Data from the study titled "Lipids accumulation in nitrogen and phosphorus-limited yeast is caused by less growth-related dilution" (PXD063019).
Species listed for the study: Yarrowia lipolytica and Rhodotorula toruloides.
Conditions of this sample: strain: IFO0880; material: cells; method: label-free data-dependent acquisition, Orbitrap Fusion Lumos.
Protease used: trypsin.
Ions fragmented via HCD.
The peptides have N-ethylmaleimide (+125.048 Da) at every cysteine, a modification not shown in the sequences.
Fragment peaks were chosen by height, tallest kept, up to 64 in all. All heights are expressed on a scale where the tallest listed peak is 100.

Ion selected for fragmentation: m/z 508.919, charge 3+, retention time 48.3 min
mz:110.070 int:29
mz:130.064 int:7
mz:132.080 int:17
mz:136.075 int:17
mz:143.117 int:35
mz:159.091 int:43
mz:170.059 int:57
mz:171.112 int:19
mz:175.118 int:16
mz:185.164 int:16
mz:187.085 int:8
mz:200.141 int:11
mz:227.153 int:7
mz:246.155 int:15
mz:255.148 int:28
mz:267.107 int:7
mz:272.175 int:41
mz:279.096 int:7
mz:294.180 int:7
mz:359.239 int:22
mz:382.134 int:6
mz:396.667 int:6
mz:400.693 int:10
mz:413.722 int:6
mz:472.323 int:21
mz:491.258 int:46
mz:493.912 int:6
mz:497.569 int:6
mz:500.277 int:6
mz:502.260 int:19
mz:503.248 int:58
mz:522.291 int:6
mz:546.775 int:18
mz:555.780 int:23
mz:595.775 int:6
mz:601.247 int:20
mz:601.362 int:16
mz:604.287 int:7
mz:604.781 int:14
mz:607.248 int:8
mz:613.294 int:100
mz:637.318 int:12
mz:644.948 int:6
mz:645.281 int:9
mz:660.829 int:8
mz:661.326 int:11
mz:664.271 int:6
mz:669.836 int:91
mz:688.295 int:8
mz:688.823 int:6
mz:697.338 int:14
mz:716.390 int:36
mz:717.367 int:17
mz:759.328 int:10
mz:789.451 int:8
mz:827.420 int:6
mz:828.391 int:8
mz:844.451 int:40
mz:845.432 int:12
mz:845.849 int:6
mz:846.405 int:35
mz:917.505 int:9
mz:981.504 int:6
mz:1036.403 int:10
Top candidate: WIDEHQDELIAR
Probability: 0.99
Modified residues: none
Calculated mass: 1523.7369 Da
Matched intensity: 59%
Cleavages seen: 11 of 11
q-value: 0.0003
Stretches of unproven order: none
Fragment assignments:
613.294 → y(10)^2
669.836 → y(11)^2
503.248 → prec-NH3^3
491.258 → y(8)^2
159.091 → Imm-W
272.175 → a(2)
844.451 → y(7)
716.390 → y(6)
110.070 → Imm-H
555.780 → y(9)^2
359.239 → y(3)
472.323 → y(4)
546.775 → y(9)-H2O^2
175.118 → y(1)
601.362 → y(5)
246.155 → y(2)
604.781 → y(10)-NH3^2
661.326 → y(11)-NH3^2
1036.403 → b(8)-NH3
660.829 → y(11)-H2O^2
604.287 → y(10)-H2O^2
267.107 → internal EH
981.504 → y(8)
396.667 → b(6)-NH3^2
827.420 → y(7)-NH3
413.722 → y(7)-H2O^2
382.134 → internal DEH